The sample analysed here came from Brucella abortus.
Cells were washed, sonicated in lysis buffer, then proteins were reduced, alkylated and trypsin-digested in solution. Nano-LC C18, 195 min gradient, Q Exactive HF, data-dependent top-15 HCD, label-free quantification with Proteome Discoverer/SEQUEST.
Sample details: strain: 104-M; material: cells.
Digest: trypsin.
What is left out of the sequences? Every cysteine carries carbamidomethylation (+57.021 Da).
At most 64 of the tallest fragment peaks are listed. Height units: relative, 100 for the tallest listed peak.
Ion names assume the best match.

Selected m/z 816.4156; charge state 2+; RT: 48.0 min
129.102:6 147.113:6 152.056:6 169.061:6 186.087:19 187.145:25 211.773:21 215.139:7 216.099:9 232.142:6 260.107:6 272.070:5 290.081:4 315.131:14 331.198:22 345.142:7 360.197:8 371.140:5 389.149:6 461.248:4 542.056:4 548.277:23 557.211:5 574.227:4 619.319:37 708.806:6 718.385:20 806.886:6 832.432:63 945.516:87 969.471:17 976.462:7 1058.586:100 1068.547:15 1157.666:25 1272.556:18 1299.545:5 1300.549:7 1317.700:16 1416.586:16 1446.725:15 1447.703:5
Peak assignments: y11 (1058.586) | y10 (945.516) | y9 (832.432) | y7 (619.319) | y12 (1157.666) | y6 (548.277) | y8 (718.385) | b2 (186.087) | y13 (1317.700) | y14 (1446.725) | b3 (315.131) | y4 (360.197) | int. ECV (389.149) | b2-NH3 (169.061) | int. CV (260.107) | y2 (232.142) | int. ECV-H2O (371.140) | b5-NH3 (557.211) | int. EC-H2O (272.070) | y5 (461.248) | b5 (574.227) | int. EC (290.081)
Likeliest peptide: GQECVILNVASTGAGR (99%)
Chemical formula: C66H114N22O24S; Bond coverage: 12 of 15; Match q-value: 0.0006; Protein's organism: Brucella abortus; Order not fixed by the main ion series: G1-Q2, G13-A14, G15-R16